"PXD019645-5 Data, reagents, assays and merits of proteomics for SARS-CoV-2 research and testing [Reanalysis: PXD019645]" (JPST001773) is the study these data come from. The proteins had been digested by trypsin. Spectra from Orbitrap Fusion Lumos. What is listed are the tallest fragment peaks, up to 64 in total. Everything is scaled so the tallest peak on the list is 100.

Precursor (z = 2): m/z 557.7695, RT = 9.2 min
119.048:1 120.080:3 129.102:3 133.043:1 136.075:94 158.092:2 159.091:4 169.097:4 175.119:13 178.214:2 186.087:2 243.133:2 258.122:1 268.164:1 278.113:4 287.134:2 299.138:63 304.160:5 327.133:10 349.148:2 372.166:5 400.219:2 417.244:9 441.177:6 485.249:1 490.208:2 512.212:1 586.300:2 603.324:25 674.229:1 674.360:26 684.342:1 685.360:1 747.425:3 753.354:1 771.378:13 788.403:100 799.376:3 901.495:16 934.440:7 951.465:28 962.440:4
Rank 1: YYNAWIER (confidence 0.99)
Mods: none
Formula: C53H71N13O14
Monoisotopic mass: 1113.5243 Da
Mass error: +0.1 ppm
Share of listed intensity explained: 90%
Labelled peaks: 175.119 y1+ | 304.160 y2+ | 417.244 y3+ | 603.324 y4+ | 674.360 y5+ | 788.403 y6+ | 951.465 y7+ | 327.133 b2+ | 441.177 b3+ | 512.212 b4+ | 158.092 y1-NH3+ | 287.134 y2-NH3+ | 400.219 y3-NH3+ | 586.300 y4-NH3+ | 771.378 y6-NH3+ | 934.440 y7-NH3+ | 299.138 a2+ | 186.087 internal NA | 243.133 internal IE | 258.122 internal AW | 278.113 internal YN | 349.148 internal YNA | 372.166 internal NAW | 485.249 internal NAWI | 136.075 immonium Y | 159.091 immonium W